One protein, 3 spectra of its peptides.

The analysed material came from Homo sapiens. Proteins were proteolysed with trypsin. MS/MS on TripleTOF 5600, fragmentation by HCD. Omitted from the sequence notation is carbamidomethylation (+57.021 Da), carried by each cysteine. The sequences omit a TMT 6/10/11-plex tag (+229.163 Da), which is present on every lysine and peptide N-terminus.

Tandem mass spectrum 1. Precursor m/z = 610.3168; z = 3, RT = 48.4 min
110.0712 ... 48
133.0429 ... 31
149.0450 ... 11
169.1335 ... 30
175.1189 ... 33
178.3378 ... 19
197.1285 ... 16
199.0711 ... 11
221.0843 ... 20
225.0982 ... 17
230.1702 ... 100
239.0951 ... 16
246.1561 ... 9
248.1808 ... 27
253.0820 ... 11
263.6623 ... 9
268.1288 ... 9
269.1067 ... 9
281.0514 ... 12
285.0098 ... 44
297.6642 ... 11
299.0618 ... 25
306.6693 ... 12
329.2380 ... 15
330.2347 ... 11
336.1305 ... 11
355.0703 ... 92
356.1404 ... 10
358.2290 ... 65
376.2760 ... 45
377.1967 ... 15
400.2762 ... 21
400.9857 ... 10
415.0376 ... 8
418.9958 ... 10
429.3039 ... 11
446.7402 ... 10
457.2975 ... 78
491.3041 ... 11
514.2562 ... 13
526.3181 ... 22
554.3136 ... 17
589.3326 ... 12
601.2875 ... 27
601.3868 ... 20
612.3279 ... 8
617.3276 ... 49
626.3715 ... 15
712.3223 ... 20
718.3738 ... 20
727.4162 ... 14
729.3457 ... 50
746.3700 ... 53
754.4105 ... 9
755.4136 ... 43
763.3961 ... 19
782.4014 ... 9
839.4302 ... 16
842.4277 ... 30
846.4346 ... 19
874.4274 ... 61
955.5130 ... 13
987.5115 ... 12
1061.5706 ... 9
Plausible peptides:
1) QVCEQLIQSHMAR [99%]
Assignments:
imm. H 110.0712
imm. C(cam) 133.0429
y1 175.1189
internal-SH 225.0982
cleaved tag 230.1702
y2 246.1561
internal-HM 269.1067
a1 330.2347
internal-SHM 356.1404
b1 358.2290
y3 377.1967
a2 429.3039
b2 457.2975
y4 514.2562
a3 589.3326
y5 601.2875
b3 617.3276
y6-NH3 712.3223
a4 718.3738
y6 729.3457
b4 746.3700
y7 842.4277
a5 846.4346
b5 874.4274
y8 955.5130
b6 987.5115

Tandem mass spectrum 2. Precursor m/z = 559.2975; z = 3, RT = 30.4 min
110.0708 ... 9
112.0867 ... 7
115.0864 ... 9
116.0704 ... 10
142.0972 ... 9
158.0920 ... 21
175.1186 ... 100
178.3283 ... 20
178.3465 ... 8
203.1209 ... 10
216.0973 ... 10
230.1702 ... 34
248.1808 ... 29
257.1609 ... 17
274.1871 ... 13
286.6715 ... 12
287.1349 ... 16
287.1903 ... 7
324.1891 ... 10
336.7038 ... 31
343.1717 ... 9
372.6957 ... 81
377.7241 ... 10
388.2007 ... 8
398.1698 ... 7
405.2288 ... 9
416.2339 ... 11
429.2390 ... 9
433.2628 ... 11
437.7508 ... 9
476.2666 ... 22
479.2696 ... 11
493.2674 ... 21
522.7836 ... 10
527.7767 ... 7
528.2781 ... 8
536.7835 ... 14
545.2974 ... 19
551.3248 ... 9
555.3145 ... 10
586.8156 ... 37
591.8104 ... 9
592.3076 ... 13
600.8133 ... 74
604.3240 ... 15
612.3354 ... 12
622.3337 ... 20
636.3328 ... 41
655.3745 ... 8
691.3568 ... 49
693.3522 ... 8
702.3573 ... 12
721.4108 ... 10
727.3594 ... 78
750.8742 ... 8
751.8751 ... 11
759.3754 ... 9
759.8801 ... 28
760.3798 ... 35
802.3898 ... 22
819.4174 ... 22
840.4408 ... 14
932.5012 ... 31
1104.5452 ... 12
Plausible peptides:
1) GERGDLQSQAMVR [99%]
Assignments:
imm. R-NH3 112.0867
y1-NH3 158.0920
y1 175.1186
y3++ 203.1209
internal-QS 216.0973
cleaved tag 230.1702
y2-NH3 257.1609
y2 274.1871
b3++ 286.6715
internal-SQA 287.1349
b1 287.1903
internal-ERG 343.1717
b5++ 372.6957
y3-NH3 388.2007
y3 405.2288
b2 416.2339
b6++ 429.2390
y4 476.2666
b7++ 493.2674
b8-H2O++ 527.7767
b8-NH3++ 528.2781
b8++ 536.7835
b3-NH3 555.3145
b9-H2O++ 591.8104
b9-NH3++ 592.3076
b9++ 600.8133
y5 604.3240
b4-NH3 612.3354
b10++ 636.3328
y6 691.3568
b5-NH3 727.3594
y7-NH3 802.3898
y7 819.4174
b6-NH3 840.4408
y8 932.5012
y10 1104.5452

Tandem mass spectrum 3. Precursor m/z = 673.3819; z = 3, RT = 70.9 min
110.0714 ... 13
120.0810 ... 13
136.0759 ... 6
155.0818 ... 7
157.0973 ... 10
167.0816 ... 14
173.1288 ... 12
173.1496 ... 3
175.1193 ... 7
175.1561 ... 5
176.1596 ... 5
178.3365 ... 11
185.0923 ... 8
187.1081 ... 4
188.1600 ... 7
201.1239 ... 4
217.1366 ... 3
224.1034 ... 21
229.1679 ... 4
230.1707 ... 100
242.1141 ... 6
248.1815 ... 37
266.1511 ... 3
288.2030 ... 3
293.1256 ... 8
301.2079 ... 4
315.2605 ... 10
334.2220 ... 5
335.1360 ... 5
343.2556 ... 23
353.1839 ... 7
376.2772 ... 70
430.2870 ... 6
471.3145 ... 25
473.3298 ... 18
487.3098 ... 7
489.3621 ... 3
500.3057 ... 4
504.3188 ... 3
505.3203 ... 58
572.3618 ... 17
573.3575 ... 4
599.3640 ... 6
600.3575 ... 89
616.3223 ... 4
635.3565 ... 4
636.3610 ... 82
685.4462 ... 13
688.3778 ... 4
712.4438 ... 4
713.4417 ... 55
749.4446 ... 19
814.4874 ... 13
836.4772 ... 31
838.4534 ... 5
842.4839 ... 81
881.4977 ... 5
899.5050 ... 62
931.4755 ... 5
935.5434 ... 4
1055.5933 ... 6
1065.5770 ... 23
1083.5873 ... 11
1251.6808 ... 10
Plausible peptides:
1) LQEIEGPSVSIMEK [99%]
Assignments:
internal-GP 155.0818
internal-PS-CO 157.0973
internal-PS-H2O 167.0816
internal-SI-CO 173.1288
internal-PS 185.0923
internal-SV 187.1081
internal-SI 201.1239
internal-GPS-H2O 224.1034
cleaved tag 230.1707
internal-GPS 242.1141
a1 315.2605
b1 343.2556
y1 376.2772
b2 471.3145
y2-H2O 487.3098
y2 505.3203
a3 572.3618
b3 600.3575
y3 636.3610
a4 685.4462
b4 713.4417
y4 749.4446
a5 814.4874
y5 836.4772
b5 842.4839
b6-H2O 881.4977
b6 899.5050
y6 935.5434
a8 1055.5933
b8-H2O 1065.5770
b8 1083.5873
b10-H2O 1251.6808

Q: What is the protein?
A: Collagen alpha-1(XIV) chain (COL14A1, Q05707).